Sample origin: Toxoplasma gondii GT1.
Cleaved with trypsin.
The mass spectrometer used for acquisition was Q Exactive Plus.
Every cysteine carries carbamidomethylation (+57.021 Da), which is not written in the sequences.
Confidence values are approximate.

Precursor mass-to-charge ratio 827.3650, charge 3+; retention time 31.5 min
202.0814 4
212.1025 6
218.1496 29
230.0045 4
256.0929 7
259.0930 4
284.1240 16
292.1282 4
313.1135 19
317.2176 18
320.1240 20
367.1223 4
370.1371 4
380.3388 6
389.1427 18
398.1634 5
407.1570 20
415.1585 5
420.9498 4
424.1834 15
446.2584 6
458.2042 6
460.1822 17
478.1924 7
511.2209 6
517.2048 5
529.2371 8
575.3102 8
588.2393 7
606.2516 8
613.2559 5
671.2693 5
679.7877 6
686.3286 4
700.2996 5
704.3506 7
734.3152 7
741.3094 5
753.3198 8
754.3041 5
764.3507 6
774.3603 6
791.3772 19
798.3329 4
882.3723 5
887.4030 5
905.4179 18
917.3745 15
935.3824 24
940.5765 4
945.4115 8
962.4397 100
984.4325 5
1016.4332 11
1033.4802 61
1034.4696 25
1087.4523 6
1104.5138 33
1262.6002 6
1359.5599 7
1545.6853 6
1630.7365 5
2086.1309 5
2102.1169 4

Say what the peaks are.
y2 +AK = 218.15, y3 +V = 317.22, y4 +E = 446.26, y5 +E = 575.31, y6 +E = 704.35, y7 +S = 791.38, y8 +N = 905.42, y9 +G = 962.44, y10 +A = 1033.48, y11 +A = 1104.51, y16 = 1545.69, b3 +DGF = 320.12, b4 +S = 407.16, b5 +A = 478.19, b7 +GA = 606.25, b8 +Q = 734.32, b10 +NS = 935.38, y6-H2O = 686.33, y7-NH3 = 774.36, y8-H2O = 887.40, y9-NH3 = 945.41, y16-H2O(2+) = 764.35, b4-H2O = 389.14, b5-H2O = 460.18, b6-H2O = 517.20, b7-H2O = 588.24, b10-H2O = 917.37, a3 = 292.13, internal NS = 202.08, internal EE = 259.09, internal PAD = 284.12

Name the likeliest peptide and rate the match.
DGFSAGAQNSPADGTAAGNSEEEVAK (secure)